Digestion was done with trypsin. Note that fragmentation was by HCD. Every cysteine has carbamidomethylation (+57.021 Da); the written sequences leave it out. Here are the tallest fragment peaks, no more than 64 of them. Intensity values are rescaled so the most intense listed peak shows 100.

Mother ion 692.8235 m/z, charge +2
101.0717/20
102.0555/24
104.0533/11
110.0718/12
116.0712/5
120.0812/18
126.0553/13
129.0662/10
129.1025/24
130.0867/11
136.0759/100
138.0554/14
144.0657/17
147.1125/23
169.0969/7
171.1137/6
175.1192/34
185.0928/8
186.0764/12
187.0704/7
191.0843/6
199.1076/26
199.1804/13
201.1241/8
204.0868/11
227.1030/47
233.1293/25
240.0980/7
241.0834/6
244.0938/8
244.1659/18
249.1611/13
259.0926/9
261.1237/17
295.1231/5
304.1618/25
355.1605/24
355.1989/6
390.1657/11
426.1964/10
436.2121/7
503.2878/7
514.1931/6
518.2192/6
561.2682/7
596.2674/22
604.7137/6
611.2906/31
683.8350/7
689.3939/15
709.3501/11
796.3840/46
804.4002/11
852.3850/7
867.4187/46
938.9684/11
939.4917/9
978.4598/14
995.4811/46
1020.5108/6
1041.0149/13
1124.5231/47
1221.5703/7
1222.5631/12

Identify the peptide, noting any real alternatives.
1) YPEQASIYEER, 99%

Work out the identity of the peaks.
136.0759 imm Y; 227.1030 internal PE; 1124.5231 y9; 867.4187 y7; 995.4811 y8; 796.3840 y6; 175.1192 y1; 611.2906 y10++; 199.1076 internal PE-CO; 304.1618 y2; 233.1293 a2; 102.0555 imm E; 355.1605 internal PEQ; 596.2674 y4; 101.0717 imm Q; 261.1237 b2; 978.4598 y8-NH3; 709.3501 y5; 390.1657 b3; 426.1964 internal PEQA; 259.0926 internal EE; 201.1241 internal SI; 1221.5703 y10; 241.0834 internal EE-H2O; 518.2192 b4

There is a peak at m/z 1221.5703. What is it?
m/z 1221.5703 = y10; the last 10 residues (PEQASIYEER), charge 1+.